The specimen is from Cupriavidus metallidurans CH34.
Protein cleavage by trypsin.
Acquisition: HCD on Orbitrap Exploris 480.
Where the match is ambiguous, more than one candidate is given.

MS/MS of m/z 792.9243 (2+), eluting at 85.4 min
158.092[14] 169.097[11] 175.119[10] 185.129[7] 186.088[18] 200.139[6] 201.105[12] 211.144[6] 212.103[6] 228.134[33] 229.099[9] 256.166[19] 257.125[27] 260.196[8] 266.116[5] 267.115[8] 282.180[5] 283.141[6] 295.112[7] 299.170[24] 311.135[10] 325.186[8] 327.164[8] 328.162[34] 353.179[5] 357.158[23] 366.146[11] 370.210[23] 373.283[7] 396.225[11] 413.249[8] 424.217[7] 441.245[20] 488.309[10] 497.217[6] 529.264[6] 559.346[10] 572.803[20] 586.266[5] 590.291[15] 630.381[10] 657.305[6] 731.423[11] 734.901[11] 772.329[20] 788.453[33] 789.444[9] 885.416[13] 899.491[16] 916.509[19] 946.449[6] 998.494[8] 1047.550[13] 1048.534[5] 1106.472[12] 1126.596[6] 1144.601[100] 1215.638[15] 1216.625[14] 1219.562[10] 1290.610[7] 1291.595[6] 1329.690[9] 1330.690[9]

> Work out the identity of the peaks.
260.196 y2 +IK, 373.283 y3 +L, 488.309 y4 +D, 559.346 y5 +A, 630.381 y6 +A, 731.423 y7 +T, 788.453 y8 +G, 916.509 y9 +Q, 1047.550 y10 +M, 1144.601 y11 +P, 572.803 y11^2, 1215.638 y12 +A, 1329.690 y13 +N, 256.166 b3 +AAI, 370.210 b4 +N, 441.245 b5 +A, 899.491 y9-17, 1126.596 y11-18, 353.179 b4-17, 424.217 b5-17, 413.249 a5, 158.092 internal NA-28, 169.097 internal AP, 185.129 internal AI, 186.088 internal NA, 200.139 internal IN-28, 201.105 internal PM-28, 228.134 internal IN, 229.099 internal PM, 283.141 internal NAP, 299.170 internal AIN, 357.158 internal PMQ, 396.225 internal INAP, 586.266 internal PMQGTA, 1330.690 y13 13C

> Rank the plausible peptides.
{"AAINAPMQGTAADLIK": 0.99}

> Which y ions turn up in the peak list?
y2, y3, y4, y5, y6, y7, y8, y9, y10, y11, y12 and y13.